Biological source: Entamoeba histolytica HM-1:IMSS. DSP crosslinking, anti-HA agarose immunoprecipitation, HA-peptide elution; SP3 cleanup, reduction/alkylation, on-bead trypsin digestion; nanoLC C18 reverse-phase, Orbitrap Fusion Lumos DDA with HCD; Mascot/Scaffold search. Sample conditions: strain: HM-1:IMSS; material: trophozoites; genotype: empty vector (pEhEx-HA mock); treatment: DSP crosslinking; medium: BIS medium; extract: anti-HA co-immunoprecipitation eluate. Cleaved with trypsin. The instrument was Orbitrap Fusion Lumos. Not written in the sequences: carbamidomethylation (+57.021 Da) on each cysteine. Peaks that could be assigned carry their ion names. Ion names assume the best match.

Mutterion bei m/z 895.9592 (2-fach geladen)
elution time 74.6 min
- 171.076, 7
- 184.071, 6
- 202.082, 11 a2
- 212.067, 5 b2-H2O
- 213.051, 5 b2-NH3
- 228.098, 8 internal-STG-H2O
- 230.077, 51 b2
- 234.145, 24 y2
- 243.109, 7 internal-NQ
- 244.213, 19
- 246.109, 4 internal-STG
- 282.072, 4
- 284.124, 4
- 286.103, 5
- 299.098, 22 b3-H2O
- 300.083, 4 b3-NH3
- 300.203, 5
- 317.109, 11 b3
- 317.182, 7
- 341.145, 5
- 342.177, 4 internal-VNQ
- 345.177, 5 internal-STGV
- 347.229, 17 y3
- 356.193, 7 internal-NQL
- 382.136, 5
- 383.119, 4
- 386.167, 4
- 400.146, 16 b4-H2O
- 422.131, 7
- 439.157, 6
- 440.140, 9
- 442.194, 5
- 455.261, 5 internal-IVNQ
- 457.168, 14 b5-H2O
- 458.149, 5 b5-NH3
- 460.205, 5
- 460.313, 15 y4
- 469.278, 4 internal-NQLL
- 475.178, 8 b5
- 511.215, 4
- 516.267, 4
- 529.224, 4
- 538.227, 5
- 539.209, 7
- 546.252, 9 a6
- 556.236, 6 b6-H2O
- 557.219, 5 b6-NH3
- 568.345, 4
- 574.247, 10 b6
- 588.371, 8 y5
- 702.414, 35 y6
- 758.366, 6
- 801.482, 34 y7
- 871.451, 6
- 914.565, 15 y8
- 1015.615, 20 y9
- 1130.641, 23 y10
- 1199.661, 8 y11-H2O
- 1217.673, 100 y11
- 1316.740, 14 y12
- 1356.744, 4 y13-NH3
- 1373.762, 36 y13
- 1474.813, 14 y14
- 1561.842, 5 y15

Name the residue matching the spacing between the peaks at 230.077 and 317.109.
The separation is 87.032, consistent with serine (S) at residue mass 87.032.

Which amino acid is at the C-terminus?
K (lysine).

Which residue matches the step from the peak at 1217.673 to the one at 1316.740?
gap=99.067; residue=valine (V); residue mass=99.068

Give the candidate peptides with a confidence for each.
1. NDSTGVSDTIVNQLLSK	very strong, 99%

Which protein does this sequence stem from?
Vesicle-fusing ATPase (EHI_004640, C4LYS4), residues 330 to 346.